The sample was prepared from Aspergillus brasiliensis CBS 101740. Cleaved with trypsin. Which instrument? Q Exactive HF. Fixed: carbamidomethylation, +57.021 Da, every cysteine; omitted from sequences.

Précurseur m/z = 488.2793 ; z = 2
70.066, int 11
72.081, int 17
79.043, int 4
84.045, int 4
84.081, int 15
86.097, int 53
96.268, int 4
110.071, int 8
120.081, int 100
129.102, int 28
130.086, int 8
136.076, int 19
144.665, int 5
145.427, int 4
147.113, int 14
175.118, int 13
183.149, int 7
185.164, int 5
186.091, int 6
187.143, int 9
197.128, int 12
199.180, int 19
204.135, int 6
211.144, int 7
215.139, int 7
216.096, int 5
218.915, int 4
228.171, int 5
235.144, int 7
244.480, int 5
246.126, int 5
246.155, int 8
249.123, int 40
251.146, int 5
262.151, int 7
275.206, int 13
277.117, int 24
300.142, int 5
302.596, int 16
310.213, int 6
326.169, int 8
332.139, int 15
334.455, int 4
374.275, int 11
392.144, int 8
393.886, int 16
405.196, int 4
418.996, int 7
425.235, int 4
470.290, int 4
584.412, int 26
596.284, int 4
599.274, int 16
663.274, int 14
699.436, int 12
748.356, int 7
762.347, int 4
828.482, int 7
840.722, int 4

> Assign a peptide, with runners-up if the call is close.
1) FEDPIVKK, probability 99%

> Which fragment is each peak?
147.113 (y1) | 275.206 (y2) | 374.275 (y3) | 584.412 (y5) | 699.436 (y6) | 828.482 (y7) | 277.117 (b2) | 392.144 (b3) | 129.102 (y1-H2O) | 130.086 (y1-NH3) | 249.123 (a2) | 183.149 (internal PI-CO) | 211.144 (internal PI) | 228.171 (internal VK) | 310.213 (internal PIV) | 326.169 (internal DPI) | 70.066 (immonium P) | 72.081 (immonium V) | 84.045 (immonium E-H2O) | 84.081 (immonium K-NH3) | 86.097 (immonium L/I) | 120.081 (immonium F)

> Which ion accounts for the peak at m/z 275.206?
The annotation at m/z 275.206 is y2, which stands for the last 2 residues (KK), charge 1+.

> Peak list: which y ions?
y1, y2, y3, y5, y6 and y7.

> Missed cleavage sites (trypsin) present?
Missed after K7; count 1.

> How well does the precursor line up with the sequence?
Calculated m/z: 488.2791; error: +0.4 ppm.